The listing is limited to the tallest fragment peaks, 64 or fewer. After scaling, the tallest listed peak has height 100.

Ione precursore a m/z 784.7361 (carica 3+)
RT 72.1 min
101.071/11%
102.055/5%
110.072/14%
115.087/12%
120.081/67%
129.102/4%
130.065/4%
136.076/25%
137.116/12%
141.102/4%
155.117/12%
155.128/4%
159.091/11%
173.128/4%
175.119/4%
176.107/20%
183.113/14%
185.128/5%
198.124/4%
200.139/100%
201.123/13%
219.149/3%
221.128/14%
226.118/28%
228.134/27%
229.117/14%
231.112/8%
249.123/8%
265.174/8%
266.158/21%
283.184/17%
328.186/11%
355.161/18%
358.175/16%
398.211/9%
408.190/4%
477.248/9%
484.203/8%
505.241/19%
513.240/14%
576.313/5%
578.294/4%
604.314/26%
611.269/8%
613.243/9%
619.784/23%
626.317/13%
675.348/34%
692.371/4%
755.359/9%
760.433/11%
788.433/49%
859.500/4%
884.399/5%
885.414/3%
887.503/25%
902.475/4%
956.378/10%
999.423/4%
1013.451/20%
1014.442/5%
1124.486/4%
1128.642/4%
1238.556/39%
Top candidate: NIPPYFVALVPQEEELDDQK(+8)
Confidence in the match: 0.99
PTMs: a heavy SILAC label on K20; Formula: C101[13C]6H162N22[15N]2O35; Theoretical neutral mass: 2351.1776 Da; Precursor error: +3.8 ppm; Matched intensity: 70%; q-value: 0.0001; Residues whose order the peaks leave open: N1-I2, P3-A8, L9-V10, P11-Q12
Explained peaks: 155.128 = y1+, 283.184 = y2+, 398.211 = y3+, 513.240 = y4+, 626.317 = y5+, 755.359 = y6+, 884.399 = y7+, 1013.451 = y8+, 1238.556 = y10+, 619.784 = y10++, 228.134 = b2+, 902.475 = b8+, 137.116 = y1-H2O+, 265.174 = y2-H2O+, 266.158 = y2-NH3+, 1124.486 = y9-NH3+, 611.269 = y10-NH3++, 200.139 = a2+, 185.128 = int. AL, 198.124 = int. PQ-CO, 201.123 = int. LD-CO, 226.118 = int. PQ, 229.117 = int. LD, 355.161 = int. PQE, 358.175 = int. PPY, 408.190 = int. PYF, 484.203 = int. PQEE, 505.241 = int. PPYF, 578.294 = int. PYFVA, 604.314 = int. PPYFV, 613.243 = int. PQEEE, 675.348 = int. PPYFVA, 101.071 = imm. Q, 102.055 = imm. E, 120.081 = imm. F, 136.076 = imm. Y

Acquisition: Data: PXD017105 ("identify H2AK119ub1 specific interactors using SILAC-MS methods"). The sample under study is from Homo sapiens. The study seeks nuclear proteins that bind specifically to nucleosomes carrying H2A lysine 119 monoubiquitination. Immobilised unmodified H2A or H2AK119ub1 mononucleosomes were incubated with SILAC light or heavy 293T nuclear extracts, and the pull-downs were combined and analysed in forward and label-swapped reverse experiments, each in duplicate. The sample: strain: HEK293T; material: nuclear extract pull-down; extract: mononucleosome pull-down, in-gel digest; bait: H2AK119ub1 mononucleosome and unmodified H2A mononucleosome mixed. Digested with trypsin. Measured on Q Exactive (HCD).